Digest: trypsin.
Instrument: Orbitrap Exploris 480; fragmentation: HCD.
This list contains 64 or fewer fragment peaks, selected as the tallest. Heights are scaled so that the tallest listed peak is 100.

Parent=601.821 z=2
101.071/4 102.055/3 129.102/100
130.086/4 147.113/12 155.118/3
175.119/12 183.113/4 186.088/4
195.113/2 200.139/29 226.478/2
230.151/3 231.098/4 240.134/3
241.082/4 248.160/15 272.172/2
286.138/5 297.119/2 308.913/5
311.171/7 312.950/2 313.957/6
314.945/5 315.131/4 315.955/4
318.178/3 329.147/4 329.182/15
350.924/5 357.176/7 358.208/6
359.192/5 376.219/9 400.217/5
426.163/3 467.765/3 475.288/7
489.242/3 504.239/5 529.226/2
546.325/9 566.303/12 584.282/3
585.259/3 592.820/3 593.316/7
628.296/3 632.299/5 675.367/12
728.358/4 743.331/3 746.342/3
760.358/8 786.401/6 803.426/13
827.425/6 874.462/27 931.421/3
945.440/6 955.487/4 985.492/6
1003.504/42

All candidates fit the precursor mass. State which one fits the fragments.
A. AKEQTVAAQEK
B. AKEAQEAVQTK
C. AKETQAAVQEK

Option B. b and y ions matched in the spectrum: 7 for A, 16 for B and 7 for C.

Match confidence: 99%
Annotation:
147.113  y1
248.160  y2
376.219  y3
475.288  y4
546.325  y5
675.367  y6
803.426  y7
874.462  y8
1003.504  y9
566.303  y10++
200.139  b2
329.182  b3
400.217  b4
728.358  b7
827.425  b8
955.487  b9
129.102  y1-H2O
130.086  y1-NH3
230.151  y2-H2O
358.208  y3-H2O
359.192  y3-NH3
786.401  y7-NH3
985.492  y9-H2O
183.113  b2-NH3
311.171  b3-H2O
592.820  p-H2O++
329.147  internal EAQ
101.071  imm Q
102.055  imm E